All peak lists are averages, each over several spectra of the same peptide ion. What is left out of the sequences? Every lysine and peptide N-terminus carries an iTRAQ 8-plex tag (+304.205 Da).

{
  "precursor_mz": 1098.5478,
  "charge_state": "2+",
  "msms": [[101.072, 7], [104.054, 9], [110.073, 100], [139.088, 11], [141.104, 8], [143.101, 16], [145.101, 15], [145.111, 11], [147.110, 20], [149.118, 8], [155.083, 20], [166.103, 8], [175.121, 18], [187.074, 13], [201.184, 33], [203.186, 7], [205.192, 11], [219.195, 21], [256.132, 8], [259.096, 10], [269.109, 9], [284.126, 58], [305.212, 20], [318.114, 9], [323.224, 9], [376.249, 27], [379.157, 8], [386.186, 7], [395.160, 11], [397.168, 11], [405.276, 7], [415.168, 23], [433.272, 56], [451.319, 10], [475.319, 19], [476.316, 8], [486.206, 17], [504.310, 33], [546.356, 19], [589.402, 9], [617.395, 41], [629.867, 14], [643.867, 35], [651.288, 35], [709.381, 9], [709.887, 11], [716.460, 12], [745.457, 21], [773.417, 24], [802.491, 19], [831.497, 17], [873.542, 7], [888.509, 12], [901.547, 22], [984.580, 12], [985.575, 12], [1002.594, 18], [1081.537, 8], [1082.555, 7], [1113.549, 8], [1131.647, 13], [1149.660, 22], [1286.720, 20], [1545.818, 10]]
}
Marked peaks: y6+ 651.29 | b1+ +Q 433.27 | b2+ +A 504.31 | b3+ +L 617.40 | b4+ +Q 745.46 | b5+ +G 802.49 | b6+ +V 901.55 | b7+ +T 1002.59 | b8+ +F 1149.66 | b9+ +H 1286.72 | b9++ 643.87 | b10++ +M 709.38 | b11+ +Q 1545.82 | b11++ 773.42 | b7-H2O+ 984.58 | b7-NH3+ 985.58 | b8-H2O+ 1131.65 | a1+ 405.28 | a2+ 476.32 | a3+ 589.40 | a6+ 873.54 | int. PG 155.08 | int. GE 187.07 | int. HM 269.11 | int. PGE 284.13 | int. GEM 318.11 | int. TFH 386.19 | int. HMQ 397.17 | int. PGEM 415.17 | int. PGEMA 486.21 | Imm-Q 101.07 | Imm-M 104.05 | Imm-H 110.07 | intact tag 305.21 | b10++ iso1 709.89
Best match: QALQGVTFHMQPGEMAF (confidence 99%)
Molecular formula: C91[13C]7H150N25[15N]O27S2
Matched intensity: 66%
Bond coverage: 11 of 16
Protein match: Cell division ATP-binding protein FtsE (ftsE, P0A9R7)
Protein's organism: Escherichia coli
Residues the ladder does not order: P12-F17

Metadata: The origin of the sample is Escherichia coli. Fragmentation used: HCD.